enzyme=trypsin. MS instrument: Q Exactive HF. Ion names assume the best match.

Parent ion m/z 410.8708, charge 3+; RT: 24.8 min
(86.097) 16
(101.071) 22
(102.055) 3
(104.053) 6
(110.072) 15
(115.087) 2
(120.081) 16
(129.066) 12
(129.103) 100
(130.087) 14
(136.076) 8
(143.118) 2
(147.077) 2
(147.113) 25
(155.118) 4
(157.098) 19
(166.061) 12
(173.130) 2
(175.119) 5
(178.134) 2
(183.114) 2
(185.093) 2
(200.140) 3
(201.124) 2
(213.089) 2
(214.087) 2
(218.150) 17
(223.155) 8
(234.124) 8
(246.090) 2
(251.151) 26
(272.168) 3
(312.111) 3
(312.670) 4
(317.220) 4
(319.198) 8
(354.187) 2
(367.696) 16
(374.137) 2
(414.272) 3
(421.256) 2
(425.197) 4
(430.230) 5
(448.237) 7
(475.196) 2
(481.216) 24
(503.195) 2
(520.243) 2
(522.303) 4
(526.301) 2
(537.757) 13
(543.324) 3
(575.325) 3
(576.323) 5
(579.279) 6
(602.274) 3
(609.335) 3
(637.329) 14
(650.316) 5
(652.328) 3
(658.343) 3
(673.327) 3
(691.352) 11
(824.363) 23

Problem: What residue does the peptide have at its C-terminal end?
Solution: K (lysine).

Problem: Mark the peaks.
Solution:
- 147.113: y1+
- 218.150: y2+
- 319.198: y3+
- 448.237: y4+
- 579.279: y5+
- 650.316: y6+
- 824.363: y7+
- 481.216: y8++
- 537.757: y9++
- 157.098: b2+
- 652.328: b6+
- 130.087: y1-NH3+
- 200.140: y2-H2O+
- 201.124: y2-NH3+
- 430.230: y4-H2O+
- 129.103: a2+
- 223.155: internal LH-CO
- 246.090: internal C[+71.0371]A
- 251.151: internal LH
- 312.111: internal HC[+71.0371]
- 425.197: internal LHC[+71.0371]
- 86.097: immonium L/I
- 102.055: immonium E
- 104.053: immonium M
- 110.072: immonium H

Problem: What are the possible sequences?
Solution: GVLHC[+71.0371]AMETAK (confident, 99%)